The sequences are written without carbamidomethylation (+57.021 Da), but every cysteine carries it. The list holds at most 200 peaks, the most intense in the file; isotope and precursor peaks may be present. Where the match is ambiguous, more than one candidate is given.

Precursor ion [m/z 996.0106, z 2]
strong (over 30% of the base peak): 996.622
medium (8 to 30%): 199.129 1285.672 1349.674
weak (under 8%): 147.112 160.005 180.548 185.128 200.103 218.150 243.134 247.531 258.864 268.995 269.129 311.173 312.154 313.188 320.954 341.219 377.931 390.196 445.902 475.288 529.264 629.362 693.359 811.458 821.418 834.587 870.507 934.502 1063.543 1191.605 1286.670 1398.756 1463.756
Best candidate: LAQSELSAQELQAM[Oxidation]GSIAK
Estimated probability: 0.99
Modified residues: oxidation on M14; Molecular formula: C83H143N23O31S; Calculated monoisotopic mass: 1990.0041 Da; Share of listed intensity explained: 34%
Annotated peaks:
147.112,y1
185.128,b2
218.150,y2
313.188,b3
475.288,y5
529.264,b5
629.362,y7-CH4SO
693.359,y7
821.418,y8
870.507,y9-CH4SO
934.502,y9
1063.543,y10
1191.605,y11
1285.672,y13-CH4SO
1286.670,y13-CH4SO iso1
1349.674,y13
1398.756,y14-CH4SO

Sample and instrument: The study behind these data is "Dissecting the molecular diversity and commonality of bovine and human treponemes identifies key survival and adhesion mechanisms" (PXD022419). Sample details: organism: Treponema phagedenis; material: cell pellet. Proteins were digested with trypsin. The mass spectrometer was Q Exactive.